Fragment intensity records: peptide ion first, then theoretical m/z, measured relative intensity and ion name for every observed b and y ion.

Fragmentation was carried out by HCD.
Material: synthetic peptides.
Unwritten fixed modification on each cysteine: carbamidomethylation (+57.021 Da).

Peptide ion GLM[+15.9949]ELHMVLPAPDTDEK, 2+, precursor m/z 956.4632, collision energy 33
[147.113,0.177] [y1+]
[171.113,0.061] [b2+]
[276.155,0.208] [y2+]
[318.148,0.096] [b3+]
[391.182,0.073] [y3+]
[447.191,0.124] [b4+]
[492.230,0.296] [y4+]
[493.245,0.027] [y9++]
[560.275,0.079] [b5+]
[607.257,0.063] [y5+]
[608.300,0.078] [y11++]
[676.829,0.038] [y12++]
[697.334,0.203] [b6+]
[704.310,0.741] [y6+]
[733.371,0.052] [y13++]
[775.347,0.115] [y7+]
[828.374,0.254] [b7+]
[872.400,1.000] [y8+]
[883.410,0.041] [b16++]
[927.443,0.358] [b8+]
[985.484,0.331] [y9+]
[1040.527,0.335] [b9+]
[1084.552,0.183] [y10+]
[1137.579,0.026] [b10+]
[1208.617,0.153] [b11+]
[1215.593,0.240] [y11+]
[1352.651,0.310] [y12+]
[1420.696,0.080] [b13+]

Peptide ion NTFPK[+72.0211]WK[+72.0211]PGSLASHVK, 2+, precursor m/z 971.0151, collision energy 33
[147.113,0.039] [y1+]
[216.098,0.240] [b2+]
[246.181,0.029] [y2+]
[363.166,0.070] [b3+]
[383.240,0.084] [y3+]
[470.272,0.115] [y4+]
[541.309,0.050] [y5+]
[654.393,0.042] [y6+]
[660.335,0.026] [b5+]
[741.425,0.027] [y7+]
[789.936,0.189] [y13++]
[798.447,0.063] [y8+]
[895.500,1.000] [y9+]
[1046.531,0.025] [b7+]
[1095.616,0.260] [y10+]
[1281.695,0.244] [y11+]
[1481.811,0.056] [y12+]
[1578.864,0.274] [y13+]

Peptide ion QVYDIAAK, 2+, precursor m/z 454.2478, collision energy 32
[147.113,0.602] [y1+]
[218.150,0.384] [y2+]
[228.134,0.119] [b2+]
[289.187,0.398] [y3+]
[340.684,0.103] [y6++]
[391.198,0.010] [b3+]
[402.271,0.477] [y4+]
[506.225,0.018] [b4+]
[517.298,0.445] [y5+]
[619.309,0.018] [b5+]
[680.361,1.000] [y6+]
[690.346,0.025] [b6+]
[761.383,0.027] [b7+]
[779.430,0.075] [y7+]

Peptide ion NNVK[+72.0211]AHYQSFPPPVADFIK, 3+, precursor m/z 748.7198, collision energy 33
[147.113,0.350] [y1+]
[229.093,0.624] [b2+]
[260.197,0.098] [y2+]
[328.162,0.193] [b3+]
[395.229,0.099] [y7++]
[407.265,0.084] [y3+]
[443.755,0.512] [y8++]
[492.282,0.599] [y9++]
[522.292,0.074] [y4+]
[593.329,0.124] [y5+]
[599.315,0.115] [b5+]
[736.374,0.103] [b6+]
[789.451,0.549] [y7+]
[886.503,1.000] [y8+]
[899.437,0.122] [b7+]
[983.556,0.940] [y9+]
[1027.496,0.137] [b8+]
[1114.528,0.154] [b9+]
[1217.656,0.072] [y11+]
[1261.596,0.069] [b10+]
[1508.778,0.108] [y13+]

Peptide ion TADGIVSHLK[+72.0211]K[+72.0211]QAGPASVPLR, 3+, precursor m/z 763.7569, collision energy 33
[173.092,0.250] [b2+]
[175.119,0.443] [y1+]
[288.119,0.112] [b3+]
[288.203,0.106] [y2+]
[345.140,0.104] [b4+]
[370.227,0.228] [y7++]
[385.256,0.356] [y3+]
[458.225,0.062] [b5+]
[484.324,0.107] [y4+]
[571.356,0.278] [y5+]
[642.393,0.182] [y6+]
[647.854,0.044] [b11++]
[739.446,0.735] [y7+]
[781.384,0.089] [b8+]
[796.468,1.000] [y8+]
[823.473,0.057] [y14++]
[866.989,0.055] [y15++]
[867.505,0.655] [y9+]
[894.468,0.130] [b9+]
[916.523,0.068] [y16++]
[995.563,0.281] [y10+]
[1059.089,0.188] [y19++]
[1094.584,0.313] [b10+]
[1195.679,0.204] [y11+]
[1294.700,0.144] [b11+]
[1395.795,0.137] [y12+]
[1508.880,0.104] [y13+]

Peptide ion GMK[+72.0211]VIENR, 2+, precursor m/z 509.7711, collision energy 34
[175.119,0.118] [y1+]
[189.069,0.098] [b2+]
[289.162,0.295] [y2+]
[389.185,0.480] [b3+]
[415.740,0.077] [y6++]
[418.204,0.240] [y3+]
[488.254,0.030] [b4+]
[531.289,0.812] [y4+]
[630.357,1.000] [y5+]
[830.473,0.539] [y6+]

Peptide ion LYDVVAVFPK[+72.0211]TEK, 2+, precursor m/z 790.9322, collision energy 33
[147.113,0.097] [y1+]
[277.155,0.245] [b2+]
[377.203,0.123] [y3+]
[392.182,0.878] [b3+]
[491.250,0.143] [b4+]
[577.319,0.061] [y4+]
[590.318,0.032] [b5+]
[661.356,0.038] [b6+]
[674.372,1.000] [y5+]
[821.440,0.574] [y6+]
[920.509,0.271] [y7+]
[991.546,0.533] [y8+]
[1090.614,0.343] [y9+]
[1189.683,0.059] [y10+]
[1304.710,0.088] [y11+]
[1305.709,0.059] [b11+]

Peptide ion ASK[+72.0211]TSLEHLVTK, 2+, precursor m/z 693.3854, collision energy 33
[147.113,0.477] [y1+]
[159.076,0.104] [b2+]
[248.160,0.517] [y2+]
[347.229,0.226] [y3+]
[359.193,0.203] [b3+]
[460.240,0.105] [b4+]
[460.313,0.172] [y4+]
[597.372,0.242] [y5+]
[614.351,0.292] [y10++]
[657.867,0.189] [y11++]
[726.414,0.229] [y6+]
[839.499,0.212] [y7+]
[926.458,0.085] [b8+]
[926.531,0.649] [y8+]
[1027.578,1.000] [y9+]
[1039.542,0.187] [b9+]
[1138.610,0.162] [b10+]
[1227.694,0.096] [y10+]

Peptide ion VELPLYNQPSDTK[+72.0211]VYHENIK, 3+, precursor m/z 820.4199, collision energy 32
[147.113,0.219] [y1+]
[229.118,1.000] [b2+]
[260.197,0.047] [y2+]
[342.202,0.089] [b3+]
[402.206,0.035] [y6++]
[439.255,0.011] [b4+]
[503.282,0.050] [y4+]
[551.798,0.021] [y8++]
[552.339,0.011] [b5+]
[602.322,0.080] [y9++]
[640.341,0.135] [y5+]
[751.878,0.312] [y12++]
[803.405,0.310] [y6+]
[815.907,0.011] [y13++]
[872.929,0.022] [y14++]
[902.473,0.108] [y7+]
[954.460,0.131] [y15++]
[1043.510,0.018] [b17++]
[1059.529,0.159] [y17++]
[1102.589,0.004] [y8+]
[1116.071,0.025] [y18++]
[1203.637,0.043] [y9+]
[1318.664,0.010] [y10+]
[1357.663,0.027] [b12+]
[1502.749,0.214] [y12+]

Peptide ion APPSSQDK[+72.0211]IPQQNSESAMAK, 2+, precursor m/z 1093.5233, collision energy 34
[147.113,0.040] [y1+]
[169.097,0.091] [b2+]
[218.150,0.051] [y2+]
[349.190,0.051] [y3+]
[420.228,0.048] [y4+]
[723.334,0.059] [y7+]
[837.377,0.063] [y8+]
[883.416,0.102] [b8+]
[965.436,0.065] [y9+]
[996.500,0.167] [b9+]
[1093.494,1.000] [y10+]
[1190.547,0.717] [y11+]

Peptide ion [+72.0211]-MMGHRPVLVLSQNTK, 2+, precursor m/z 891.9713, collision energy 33
[147.113,0.362] [y1+]
[248.160,0.601] [y2+]
[362.203,1.000] [y3+]
[490.262,0.188] [y4+]
[577.294,0.854] [y5+]
[690.378,0.422] [y6+]
[724.920,0.243] [y13++]
[789.446,0.126] [y7+]
[790.440,0.070] [y14++]
[818.919,0.090] [b14++]
[902.531,0.081] [y8+]
[1098.652,0.347] [y10+]

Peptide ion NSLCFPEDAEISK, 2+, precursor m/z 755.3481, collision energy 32
[147.113,0.425] [y1+]
[202.082,0.404] [b2+]
[234.145,0.213] [y2+]
[315.166,0.724] [b3+]
[347.229,0.111] [y3+]
[396.193,0.076] [y7++]
[444.719,0.109] [y8++]
[475.197,0.155] [b4+]
[476.271,0.171] [y4+]
[518.253,0.134] [y9++]
[547.309,0.164] [y5+]
[662.336,0.190] [y6+]
[791.378,0.116] [y7+]
[848.361,0.012] [b7+]
[888.431,1.000] [y8+]
[963.388,0.038] [b8+]
[1034.425,0.046] [b9+]
[1035.499,0.445] [y9+]
[1163.467,0.017] [b10+]
[1195.530,0.229] [y10+]
[1308.614,0.058] [y11+]

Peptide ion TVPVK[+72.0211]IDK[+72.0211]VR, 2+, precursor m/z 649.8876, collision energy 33
[175.119,0.197] [y1+]
[201.123,0.145] [b2+]
[274.187,0.039] [y2+]
[298.176,0.012] [b3+]
[397.245,0.342] [b4+]
[451.769,0.052] [y6++]
[474.303,0.154] [y3+]
[501.303,0.068] [y7++]
[549.830,1.000] [y8++]
[589.330,0.291] [y4+]
[702.414,0.504] [y5+]
[825.472,0.014] [b7+]
[902.531,0.918] [y6+]
[1001.599,0.262] [y7+]
[1098.652,0.724] [y8+]

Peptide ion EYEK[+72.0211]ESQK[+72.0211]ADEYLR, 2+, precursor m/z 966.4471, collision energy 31
[175.119,1.000] [y1+]
[288.203,0.088] [y2+]
[293.113,0.086] [b2+]
[422.156,0.028] [b3+]
[451.266,0.099] [y3+]
[580.309,0.146] [y4+]
[583.764,0.020] [b8++]
[591.293,0.016] [y9++]
[619.283,0.014] [b9++]
[622.272,0.052] [b4+]
[655.815,0.014] [y10++]
[695.336,0.135] [y5+]
[751.314,0.027] [b5+]
[755.873,0.008] [y11++]
[766.373,0.310] [y6+]
[820.394,0.020] [y12++]
[822.849,0.006] [b12++]
[1094.548,0.084] [y8+]
[1166.521,0.013] [b8+]
[1181.580,0.329] [y9+]
[1310.622,0.356] [y10+]
[1510.738,0.077] [y11+]